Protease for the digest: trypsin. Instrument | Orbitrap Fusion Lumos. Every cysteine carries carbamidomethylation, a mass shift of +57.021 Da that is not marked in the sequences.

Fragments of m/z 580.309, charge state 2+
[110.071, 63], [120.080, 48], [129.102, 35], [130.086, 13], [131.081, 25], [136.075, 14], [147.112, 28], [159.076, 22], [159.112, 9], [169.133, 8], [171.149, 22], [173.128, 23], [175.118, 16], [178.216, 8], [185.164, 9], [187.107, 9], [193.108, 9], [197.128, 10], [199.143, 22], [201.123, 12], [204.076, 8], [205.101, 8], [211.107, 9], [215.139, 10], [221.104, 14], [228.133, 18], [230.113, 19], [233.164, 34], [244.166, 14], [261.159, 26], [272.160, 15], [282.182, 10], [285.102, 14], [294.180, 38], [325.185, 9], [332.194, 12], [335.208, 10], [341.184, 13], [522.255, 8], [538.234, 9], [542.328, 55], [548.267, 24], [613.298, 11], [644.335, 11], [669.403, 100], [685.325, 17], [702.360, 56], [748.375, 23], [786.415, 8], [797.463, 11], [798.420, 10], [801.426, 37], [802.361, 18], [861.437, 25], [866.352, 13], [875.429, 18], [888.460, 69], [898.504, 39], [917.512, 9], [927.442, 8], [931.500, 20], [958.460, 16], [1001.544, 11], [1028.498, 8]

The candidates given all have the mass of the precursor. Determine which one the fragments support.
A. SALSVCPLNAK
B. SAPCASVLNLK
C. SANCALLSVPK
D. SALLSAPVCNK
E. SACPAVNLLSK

A

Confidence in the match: secure, 99%
Annotation:
147.112: y(1) +K
332.194: y(3) +NA
542.328: y(5) +PL
702.360: y(6) +C
801.426: y(7) +V
888.460: y(8) +S
1001.544: y(9) +L
159.076: b(2) +SA
272.160: b(3) +L
129.102: y(1)-H2O
130.086: y(1)-NH3
201.123: y(2)-NH3
341.184: b(4)-H2O
131.081: a(2)
244.166: a(3)
325.185: internal-PLN